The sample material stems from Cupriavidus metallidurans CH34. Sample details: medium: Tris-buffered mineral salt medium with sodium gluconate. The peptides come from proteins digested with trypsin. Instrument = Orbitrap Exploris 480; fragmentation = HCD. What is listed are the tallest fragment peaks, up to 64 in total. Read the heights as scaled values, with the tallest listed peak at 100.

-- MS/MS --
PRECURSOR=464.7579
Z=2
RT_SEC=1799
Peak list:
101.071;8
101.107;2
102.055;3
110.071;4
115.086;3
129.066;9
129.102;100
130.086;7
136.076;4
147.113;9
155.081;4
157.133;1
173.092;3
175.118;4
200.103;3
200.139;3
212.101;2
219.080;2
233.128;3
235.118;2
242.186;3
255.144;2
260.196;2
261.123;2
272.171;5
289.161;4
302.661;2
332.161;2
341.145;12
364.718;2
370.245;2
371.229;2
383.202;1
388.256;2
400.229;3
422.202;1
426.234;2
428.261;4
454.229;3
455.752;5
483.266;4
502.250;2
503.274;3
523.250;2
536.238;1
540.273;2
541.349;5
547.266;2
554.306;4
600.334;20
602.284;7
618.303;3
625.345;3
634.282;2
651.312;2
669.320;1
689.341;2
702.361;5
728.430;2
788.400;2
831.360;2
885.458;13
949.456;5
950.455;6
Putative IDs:
#1 EAKPDQIK - very strong, 99%
Modified residues: none; Formula: C40H69N11O14; Error: -1.4 ppm; Intensity explained: 53%; Bonds covered: 6 of 7; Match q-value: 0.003; Organism: Cupriavidus metallidurans; Observed mass: 927.501 Da; Termini: one end was not made by the enzyme; Order not fixed by the main ion series: E1-A2
Labelled peaks: 129.10 -> y1-H2O, 600.33 -> y5, 147.11 -> y1, 101.07 -> imm Q, 130.09 -> y1-NH3, 455.75 -> precursor-H2O++, 173.09 -> a2, 102.06 -> a1, 242.19 -> y2-H2O, 523.25 -> b5-H2O, 371.23 -> y3-NH3, 426.23 -> b4, 728.43 -> y6, 260.20 -> y2, 364.72 -> y6++, 370.25 -> y3-H2O, 388.26 -> y3, 101.11 -> imm K, 651.31 -> b6-H2O, 669.32 -> b6